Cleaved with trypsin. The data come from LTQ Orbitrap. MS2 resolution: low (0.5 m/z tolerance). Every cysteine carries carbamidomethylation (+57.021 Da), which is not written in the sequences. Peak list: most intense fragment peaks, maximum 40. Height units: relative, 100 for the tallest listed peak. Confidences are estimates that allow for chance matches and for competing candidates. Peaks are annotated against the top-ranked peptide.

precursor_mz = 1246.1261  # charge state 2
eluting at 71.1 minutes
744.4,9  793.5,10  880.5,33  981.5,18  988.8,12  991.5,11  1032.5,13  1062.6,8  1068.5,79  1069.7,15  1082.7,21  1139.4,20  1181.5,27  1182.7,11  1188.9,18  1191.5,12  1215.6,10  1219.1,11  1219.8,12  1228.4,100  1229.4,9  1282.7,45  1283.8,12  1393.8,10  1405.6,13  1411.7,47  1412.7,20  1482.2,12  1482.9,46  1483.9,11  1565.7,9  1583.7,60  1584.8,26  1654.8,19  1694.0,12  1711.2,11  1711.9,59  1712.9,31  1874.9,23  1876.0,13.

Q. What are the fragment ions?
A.
mz,ion
793.5,y7
880.5,y8
981.5,y9
1068.5,y10
1282.7,y12
1411.7,y13
1482.9,y14
1583.7,y15
1654.8,y16
1711.9,y17
1874.9,y18
988.8,y19²⁺
1082.7,y21²⁺
1139.4,y22²⁺
1188.9,y23²⁺
1393.8,y13-H2O
991.5,b10-H2O
1062.6,b11-H2O
1191.5,b12-H2O
1405.6,b14-H2O
1181.5,y11 or a12
1283.8,y12+i
1412.7,y13+i
1483.9,y14+i
1584.8,y15+i
1712.9,y17+i
1876.0,y18+i

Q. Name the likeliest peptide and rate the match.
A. DVLTSTYGATAETLSTSTTTHVTK[Label:13C(6)]
Est. probability: 99%

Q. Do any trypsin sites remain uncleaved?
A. No.

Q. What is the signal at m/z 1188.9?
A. The ion y23²⁺ accounts for m/z 1188.9: the last 23 residues (VLTSTYGATAETLSTSTTTHVTK), charge 2+.

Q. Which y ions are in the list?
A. y7, y8, y9, y10, y12, y13, y14, y15, y16, y17, y18, y19, y21, y22 and y23.